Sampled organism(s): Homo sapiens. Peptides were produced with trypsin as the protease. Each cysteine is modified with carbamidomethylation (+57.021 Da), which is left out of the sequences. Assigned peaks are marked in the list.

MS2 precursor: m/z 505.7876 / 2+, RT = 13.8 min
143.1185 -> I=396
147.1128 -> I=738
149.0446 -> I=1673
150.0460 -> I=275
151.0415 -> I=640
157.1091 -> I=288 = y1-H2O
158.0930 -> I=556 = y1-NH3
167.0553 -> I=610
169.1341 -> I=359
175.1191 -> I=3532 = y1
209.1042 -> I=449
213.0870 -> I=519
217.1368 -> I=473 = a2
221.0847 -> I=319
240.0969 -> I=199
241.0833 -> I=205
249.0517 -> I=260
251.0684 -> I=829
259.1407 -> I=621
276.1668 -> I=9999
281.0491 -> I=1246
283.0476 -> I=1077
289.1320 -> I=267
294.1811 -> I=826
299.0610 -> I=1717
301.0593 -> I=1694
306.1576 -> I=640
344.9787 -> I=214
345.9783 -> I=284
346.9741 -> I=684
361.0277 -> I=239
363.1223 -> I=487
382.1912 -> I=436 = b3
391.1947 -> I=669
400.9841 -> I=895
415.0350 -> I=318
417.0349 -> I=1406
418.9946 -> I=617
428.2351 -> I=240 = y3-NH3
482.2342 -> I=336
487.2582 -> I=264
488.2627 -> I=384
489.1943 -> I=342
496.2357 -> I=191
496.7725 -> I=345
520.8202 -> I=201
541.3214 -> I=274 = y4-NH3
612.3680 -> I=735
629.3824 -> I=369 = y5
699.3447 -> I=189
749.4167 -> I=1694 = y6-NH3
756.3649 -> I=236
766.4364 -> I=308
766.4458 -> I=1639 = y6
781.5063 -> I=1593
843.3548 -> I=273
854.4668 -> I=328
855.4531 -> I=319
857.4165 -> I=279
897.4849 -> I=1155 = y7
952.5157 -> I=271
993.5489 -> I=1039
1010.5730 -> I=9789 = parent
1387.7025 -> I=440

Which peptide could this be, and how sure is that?
IMHAINRR, probable

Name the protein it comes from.
Dipeptidyl peptidase 4 (DPP4, P27487), residues 590 to 597.

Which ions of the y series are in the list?
y1, y5, y6 and y7.